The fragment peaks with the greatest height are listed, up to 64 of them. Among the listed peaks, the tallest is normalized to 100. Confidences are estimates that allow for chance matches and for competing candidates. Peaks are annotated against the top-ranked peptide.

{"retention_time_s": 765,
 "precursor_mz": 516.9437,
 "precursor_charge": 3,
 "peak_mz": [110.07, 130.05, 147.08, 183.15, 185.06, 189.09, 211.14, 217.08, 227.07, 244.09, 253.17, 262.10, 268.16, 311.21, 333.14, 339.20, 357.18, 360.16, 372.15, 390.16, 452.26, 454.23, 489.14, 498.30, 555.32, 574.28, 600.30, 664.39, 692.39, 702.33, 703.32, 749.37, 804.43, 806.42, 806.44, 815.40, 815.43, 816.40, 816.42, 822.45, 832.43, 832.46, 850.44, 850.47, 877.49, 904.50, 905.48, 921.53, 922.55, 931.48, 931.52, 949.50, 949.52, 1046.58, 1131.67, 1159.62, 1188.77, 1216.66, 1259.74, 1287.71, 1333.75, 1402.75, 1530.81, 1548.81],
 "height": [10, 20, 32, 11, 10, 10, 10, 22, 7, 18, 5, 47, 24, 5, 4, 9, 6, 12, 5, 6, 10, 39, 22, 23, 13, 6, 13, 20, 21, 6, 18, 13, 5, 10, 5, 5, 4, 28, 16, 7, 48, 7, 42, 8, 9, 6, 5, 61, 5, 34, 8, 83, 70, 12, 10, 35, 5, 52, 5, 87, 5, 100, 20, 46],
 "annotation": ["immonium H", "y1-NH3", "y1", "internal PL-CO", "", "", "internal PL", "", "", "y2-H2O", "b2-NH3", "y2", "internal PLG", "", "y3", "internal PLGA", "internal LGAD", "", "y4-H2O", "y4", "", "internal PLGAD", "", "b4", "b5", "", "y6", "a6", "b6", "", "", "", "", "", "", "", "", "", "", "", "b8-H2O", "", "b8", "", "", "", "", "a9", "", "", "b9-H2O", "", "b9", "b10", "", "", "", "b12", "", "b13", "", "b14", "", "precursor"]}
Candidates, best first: {"IRLDGHGTVPLGADQ": "very strong, 99%"}
Mods: none
Molecular formula: C66H109N21O22
Explained intensity: 65%
Bond coverage: 10 of 14
Protein's organism: Homo sapiens
Measured neutral mass: 1547.809 Da
Order taken from the database: I1-D4, G7-T8

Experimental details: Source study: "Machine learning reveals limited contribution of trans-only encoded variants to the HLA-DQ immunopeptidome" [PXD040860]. The sample material stems from Homo sapiens. HLA-DQ-bound peptides were purified with an HLA-DQ-specific antibody from 16 HLA-homozygous B lymphoblastoid cell lines covering 14 frequent HLA-DQ molecules. The data were used to train and evaluate a peptide presentation predictor and to test whether trans-only HLA-DQ alpha/beta variants contribute to the HLA-DQ immunopeptidome. Each cell line's eluate was fractionated by reversed-phase HPLC, and each fraction was run separately. Experimental condition: run type: fraction series; strain: IHW09090; material: HLA-homozygous B lymphoblastoid cells; medium: RPMI with 15% fetal bovine serum and sodium pyruvate; extract: HLA-DQ-bound peptides (SPVL3 antibody affinity eluate); fraction: RP-HPLC fraction 19. Measurement was carried out with no protease digestion. Data acquired on TripleTOF 5600.